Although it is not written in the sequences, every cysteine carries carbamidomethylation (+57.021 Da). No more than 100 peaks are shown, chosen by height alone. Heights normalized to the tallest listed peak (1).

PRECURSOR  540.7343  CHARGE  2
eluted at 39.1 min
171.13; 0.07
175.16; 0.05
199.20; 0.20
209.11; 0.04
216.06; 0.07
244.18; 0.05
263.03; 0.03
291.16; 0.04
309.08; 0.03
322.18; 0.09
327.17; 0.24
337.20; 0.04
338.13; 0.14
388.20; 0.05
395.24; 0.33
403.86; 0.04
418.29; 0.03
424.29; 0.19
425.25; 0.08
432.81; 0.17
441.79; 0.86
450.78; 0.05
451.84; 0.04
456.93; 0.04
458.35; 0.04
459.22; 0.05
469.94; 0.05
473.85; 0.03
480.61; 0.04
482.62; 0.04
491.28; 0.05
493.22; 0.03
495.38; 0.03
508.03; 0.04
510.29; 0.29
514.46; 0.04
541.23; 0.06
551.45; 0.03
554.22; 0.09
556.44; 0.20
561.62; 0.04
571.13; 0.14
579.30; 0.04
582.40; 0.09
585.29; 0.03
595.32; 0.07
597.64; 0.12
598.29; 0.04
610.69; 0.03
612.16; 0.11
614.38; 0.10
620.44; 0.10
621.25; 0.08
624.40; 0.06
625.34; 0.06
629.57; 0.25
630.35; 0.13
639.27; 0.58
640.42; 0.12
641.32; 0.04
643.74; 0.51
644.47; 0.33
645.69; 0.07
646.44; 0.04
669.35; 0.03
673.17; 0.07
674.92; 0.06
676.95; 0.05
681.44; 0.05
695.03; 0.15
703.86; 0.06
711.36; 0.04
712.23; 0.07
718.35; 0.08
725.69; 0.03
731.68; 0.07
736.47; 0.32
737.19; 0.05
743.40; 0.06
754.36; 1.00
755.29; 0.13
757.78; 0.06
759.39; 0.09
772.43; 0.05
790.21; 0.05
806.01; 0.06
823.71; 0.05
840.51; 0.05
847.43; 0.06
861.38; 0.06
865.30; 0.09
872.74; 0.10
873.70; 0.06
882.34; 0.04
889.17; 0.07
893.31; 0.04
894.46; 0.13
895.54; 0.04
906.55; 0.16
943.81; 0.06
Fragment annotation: y(1)+ +R 175.16, y(2)+ +Y 338.13, y(3)+ +G 395.24, y(4)+ +D 510.29, y(5)+ +E 639.27, y(6)+ +D 754.36, y(7)+ +Q 882.34, y(7)++ 441.79, b(2)+ +(fo)-GL 199.20, b(3)+ +Q 327.17, b(5)+ +DE 571.13, b(7)+ +DG 743.40, b(8)+ +Y 906.55, y(7)-NH3+ 865.30, b(3)-H2O+ 309.08, b(4)-H2O+ 424.29, b(5)-NH3+ 554.22, b(6)-NH3+ 669.35, a(2)+ 171.13, y(5)+ isotope 640.42, y(6)+ isotope 755.29
Best candidate: (fo)-GLQDEDGYR, very likely, 90%
Modifications: formylation on the N-terminus
Elemental formula: C44H65N13O19
Precursor mass error: +1.9 ppm
Share of listed intensity explained: 45%
Bond coverage: 7 of 8
Measured neutral mass: 1079.454 Da
Stretches of unproven order: G1-L2

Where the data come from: The sample originates from Homo sapiens. Proteins were subjected to digestion with trypsin. Instrument = LTQ Orbitrap Elite; fragmentation = CID. MS2 resolution: low (0.5 m/z tolerance).